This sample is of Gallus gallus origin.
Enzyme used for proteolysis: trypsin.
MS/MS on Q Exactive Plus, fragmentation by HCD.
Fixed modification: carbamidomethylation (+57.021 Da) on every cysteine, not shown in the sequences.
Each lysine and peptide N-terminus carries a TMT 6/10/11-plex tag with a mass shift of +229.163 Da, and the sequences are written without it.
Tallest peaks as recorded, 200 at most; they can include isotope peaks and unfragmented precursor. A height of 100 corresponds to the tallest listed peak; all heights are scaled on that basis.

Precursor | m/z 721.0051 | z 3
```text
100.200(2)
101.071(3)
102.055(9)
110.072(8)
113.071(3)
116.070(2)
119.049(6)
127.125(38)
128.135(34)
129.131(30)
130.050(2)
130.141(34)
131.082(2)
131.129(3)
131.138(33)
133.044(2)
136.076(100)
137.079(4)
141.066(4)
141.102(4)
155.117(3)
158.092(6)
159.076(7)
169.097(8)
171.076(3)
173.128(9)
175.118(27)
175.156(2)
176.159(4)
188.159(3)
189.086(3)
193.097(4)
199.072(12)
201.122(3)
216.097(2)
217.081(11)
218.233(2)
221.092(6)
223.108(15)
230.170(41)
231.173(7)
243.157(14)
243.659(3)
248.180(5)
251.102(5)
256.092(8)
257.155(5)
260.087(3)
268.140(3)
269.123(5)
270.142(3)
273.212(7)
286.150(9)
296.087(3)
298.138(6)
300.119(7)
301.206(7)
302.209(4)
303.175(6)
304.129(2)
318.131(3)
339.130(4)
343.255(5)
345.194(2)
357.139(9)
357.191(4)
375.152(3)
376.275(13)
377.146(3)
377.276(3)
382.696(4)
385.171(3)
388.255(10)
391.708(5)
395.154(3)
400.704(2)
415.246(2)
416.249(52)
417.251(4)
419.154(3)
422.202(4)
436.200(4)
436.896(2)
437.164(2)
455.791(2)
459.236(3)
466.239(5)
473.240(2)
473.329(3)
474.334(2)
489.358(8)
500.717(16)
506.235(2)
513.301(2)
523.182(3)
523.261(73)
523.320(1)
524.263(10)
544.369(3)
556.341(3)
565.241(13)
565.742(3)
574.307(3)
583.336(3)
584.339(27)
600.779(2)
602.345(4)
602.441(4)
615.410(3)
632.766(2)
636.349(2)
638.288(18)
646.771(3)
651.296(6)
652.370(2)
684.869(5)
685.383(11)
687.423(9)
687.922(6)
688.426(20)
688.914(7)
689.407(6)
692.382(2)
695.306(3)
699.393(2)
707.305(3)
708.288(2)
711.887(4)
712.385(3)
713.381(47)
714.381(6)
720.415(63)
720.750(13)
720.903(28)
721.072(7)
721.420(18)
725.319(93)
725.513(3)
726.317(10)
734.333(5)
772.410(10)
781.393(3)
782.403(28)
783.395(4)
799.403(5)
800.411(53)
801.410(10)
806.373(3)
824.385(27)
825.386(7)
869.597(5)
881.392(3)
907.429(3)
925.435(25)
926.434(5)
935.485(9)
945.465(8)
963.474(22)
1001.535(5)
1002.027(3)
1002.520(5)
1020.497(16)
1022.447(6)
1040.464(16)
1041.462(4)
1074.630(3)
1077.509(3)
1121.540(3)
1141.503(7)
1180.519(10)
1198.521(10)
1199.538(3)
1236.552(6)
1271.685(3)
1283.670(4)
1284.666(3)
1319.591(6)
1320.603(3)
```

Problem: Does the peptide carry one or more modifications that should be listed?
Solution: No, there is none to report.

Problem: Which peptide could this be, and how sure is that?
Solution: WPAESYGTDTVSDGYQR
Match confidence: almost certain

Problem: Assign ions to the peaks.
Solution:
- imm Q, 101.071
- imm E, 102.055
- reporter ion, 127.125
- reporter ion, 128.135
- reporter ion, 129.131
- reporter ion, 130.141
- int. GT-CO, 131.082
- reporter ion, 131.138
- imm Y, 136.076
- imm Y isotope, 137.079
- int. GT-H2O, 141.066
- int. PA-CO, 141.102
- y1-NH3, 158.092
- int. GT, 159.076
- int. PA, 169.097
- int. TV-CO, 173.128
- y1, 175.118
- int. ES-CO, 189.086
- int. YG-CO, 193.097
- int. ES-H2O, 199.072
- int. TV, 201.122
- int. ES, 217.081
- int. YG, 221.092
- int. SY-CO, 223.108
- whole tag, 230.170
- whole tag isotope, 231.173
- int. SY, 251.102
- int. SDG, 260.087
- y2-NH3, 286.150
- int. PAE, 298.138
- int. TDT-H2O, 300.119
- y2, 303.175
- int. TDT, 318.131
- int. GTDT, 375.152
- int. PAES, 385.171
- a1, 388.255
- b1, 416.249
- b1 isotope, 417.251
- int. ESYG, 437.164
- y3, 466.239
- y4-NH3, 506.235
- b2, 513.301
- y4, 523.261
- y4 isotope, 524.263
- a3, 556.341
- b3, 584.339
- y5, 638.288
- a4, 685.383
- y6-H2O, 707.305
- y6-NH3, 708.288
- b4, 713.381
- b4 isotope, 714.381
- y6, 725.319
- y6 isotope, 726.317
- b5-H2O, 782.403
- b5, 800.411
- b5 isotope, 801.410
- y7-H2O, 806.373
- y7, 824.385
- y7 isotope, 825.386
- y8-H2O, 907.429
- y8, 925.435
- y8 isotope, 926.434
- a6, 935.485
- b6-H2O, 945.465
- b6, 963.474
- b7, 1020.497
- y9-H2O, 1022.447
- y9, 1040.464
- y9 isotope, 1041.462
- b8, 1121.540
- y10, 1141.503
- y11-H2O, 1180.519
- y11, 1198.521
- b10-H2O, 1319.591
- b10-H2O isotope, 1320.603

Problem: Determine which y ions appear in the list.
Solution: y1, y2, y3, y4, y5, y6, y7, y8, y9, y10 and y11.

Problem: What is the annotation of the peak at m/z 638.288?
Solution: You are looking at y5 at m/z 638.288, which corresponds to the last 5 residues (DGYQR), charge 1+.